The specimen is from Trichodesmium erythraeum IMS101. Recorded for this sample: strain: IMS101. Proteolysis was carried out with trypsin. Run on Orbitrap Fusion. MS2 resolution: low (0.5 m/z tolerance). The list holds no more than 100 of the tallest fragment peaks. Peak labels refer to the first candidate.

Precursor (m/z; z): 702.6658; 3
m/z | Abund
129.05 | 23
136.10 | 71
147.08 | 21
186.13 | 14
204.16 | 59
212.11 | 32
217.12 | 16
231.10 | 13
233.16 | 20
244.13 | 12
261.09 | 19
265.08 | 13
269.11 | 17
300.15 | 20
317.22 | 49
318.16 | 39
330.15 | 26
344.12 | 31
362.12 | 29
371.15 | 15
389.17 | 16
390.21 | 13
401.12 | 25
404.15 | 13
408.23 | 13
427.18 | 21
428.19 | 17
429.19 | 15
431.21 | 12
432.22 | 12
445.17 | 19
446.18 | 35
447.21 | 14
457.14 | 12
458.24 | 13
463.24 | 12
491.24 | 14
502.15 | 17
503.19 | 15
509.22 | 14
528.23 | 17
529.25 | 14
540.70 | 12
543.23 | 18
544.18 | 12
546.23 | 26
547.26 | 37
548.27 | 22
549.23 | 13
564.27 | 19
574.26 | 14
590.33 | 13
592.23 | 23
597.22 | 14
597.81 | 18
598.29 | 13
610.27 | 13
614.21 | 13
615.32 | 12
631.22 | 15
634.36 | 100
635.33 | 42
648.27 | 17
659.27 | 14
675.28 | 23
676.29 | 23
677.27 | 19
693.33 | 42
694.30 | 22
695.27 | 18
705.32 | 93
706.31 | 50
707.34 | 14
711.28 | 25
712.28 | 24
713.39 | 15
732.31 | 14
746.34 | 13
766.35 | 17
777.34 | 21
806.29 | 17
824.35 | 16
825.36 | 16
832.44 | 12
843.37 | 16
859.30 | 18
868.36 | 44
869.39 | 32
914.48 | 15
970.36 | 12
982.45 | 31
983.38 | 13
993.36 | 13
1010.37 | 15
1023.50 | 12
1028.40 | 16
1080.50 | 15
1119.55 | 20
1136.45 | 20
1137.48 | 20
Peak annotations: y1 at 147.08, y2 at 204.16, y3 at 317.22, y4 at 446.18, y5 at 547.26, y6 at 634.36, y7 at 705.32, y8 at 868.36, y9 at 982.45, y11 at 1136.45, b3 at 408.23, b4 at 509.22, b5 at 610.27, b6 at 711.28, b8 at 970.36, y1-H2O at 129.05, y2-H2O at 186.13, y3-NH3 at 300.15, b5-H2O at 592.23, b7-H2O at 824.35, a2 at 217.12, Y immonium at 136.10, y4 13C at 447.21, y6 13C at 635.33, y7 13C at 706.31, y9 13C at 983.38
Assignment: FPYTTTMQGPNYASTEIGK - secure
Theoretical neutral mass: 2104.9776 Da
Precursor mass error: -0.9 ppm
Intensity explained: 40%
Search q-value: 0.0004
From protein: Phycocyanin, alpha subunit (Tery_5048, Q10UW8)
Neutral mass: 2104.976 Da